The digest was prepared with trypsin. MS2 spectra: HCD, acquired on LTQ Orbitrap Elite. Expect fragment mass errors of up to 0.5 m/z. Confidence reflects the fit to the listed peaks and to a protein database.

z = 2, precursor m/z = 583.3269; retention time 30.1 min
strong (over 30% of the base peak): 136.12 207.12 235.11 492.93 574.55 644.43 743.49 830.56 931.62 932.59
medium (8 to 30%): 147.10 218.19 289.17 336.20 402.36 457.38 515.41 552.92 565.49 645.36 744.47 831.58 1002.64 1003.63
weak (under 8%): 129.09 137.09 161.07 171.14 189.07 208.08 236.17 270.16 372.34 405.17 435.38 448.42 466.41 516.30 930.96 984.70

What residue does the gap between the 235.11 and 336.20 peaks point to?
Gap of 101.09 observed, consistent with residue mass 101.05 for threonine (T).

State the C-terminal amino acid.
K (lysine).

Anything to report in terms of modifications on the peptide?
No modifications to list.

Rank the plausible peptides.
YATSVELLAAK
Probability: 99%

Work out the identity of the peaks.
ion	m/z
y1-H2O	129.09
y1	147.10
a2	207.12
y2	218.19
b2	235.11
y3	289.17
b3	336.20
y7 2+	372.34
y4	402.36
b4-H2O	405.17
y9-H2O 2+	457.38
y9 2+	466.41
y10-H2O 2+	492.93
y5	515.41
y5 M+1	516.30
precursor-H2O 2+	574.55
y6	644.43
y6 M+1	645.36
y7	743.49
y7 M+1	744.47
y8	830.56
y8 M+1	831.58
y9	931.62
y9 M+1	932.59
y10-H2O	984.70
y10	1002.64
y10 M+1	1003.63

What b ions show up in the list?
b2 and b3.

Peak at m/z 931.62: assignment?
mz=931.62; ion=y9; description=the last 9 residues (TSVELLAAK), charge 1+